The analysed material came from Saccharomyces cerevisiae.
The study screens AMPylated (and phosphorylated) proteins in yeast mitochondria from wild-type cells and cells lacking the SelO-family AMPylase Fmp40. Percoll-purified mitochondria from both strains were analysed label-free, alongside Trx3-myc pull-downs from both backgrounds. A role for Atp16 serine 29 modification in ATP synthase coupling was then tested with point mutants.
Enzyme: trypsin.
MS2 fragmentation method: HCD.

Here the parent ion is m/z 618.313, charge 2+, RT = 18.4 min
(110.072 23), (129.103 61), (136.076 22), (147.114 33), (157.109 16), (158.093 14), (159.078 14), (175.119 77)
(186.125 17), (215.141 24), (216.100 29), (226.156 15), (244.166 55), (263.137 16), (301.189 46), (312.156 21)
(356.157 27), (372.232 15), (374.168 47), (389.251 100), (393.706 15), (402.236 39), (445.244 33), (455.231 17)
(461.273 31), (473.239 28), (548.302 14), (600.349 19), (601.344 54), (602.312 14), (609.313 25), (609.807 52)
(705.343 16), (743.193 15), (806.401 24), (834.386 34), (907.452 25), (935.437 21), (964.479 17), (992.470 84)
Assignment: RFWQSETGPK
Confidence in the match: confident, 99%
Modified residues: none; Chemical formula: C56H82N16O16; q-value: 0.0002; Organism: Saccharomyces cerevisiae; Measured neutral mass: 1234.611 Da
Annotation:
mz,ion
129.103,y1-18
147.114,y1
226.156,y2-18
244.166,y2
301.189,y3
402.236,y4
473.239,b3-17
609.313,precursor-18^2
609.807,precursor-17^2
705.343,b5
806.401,a6
834.386,b6
935.437,b7
992.470,b8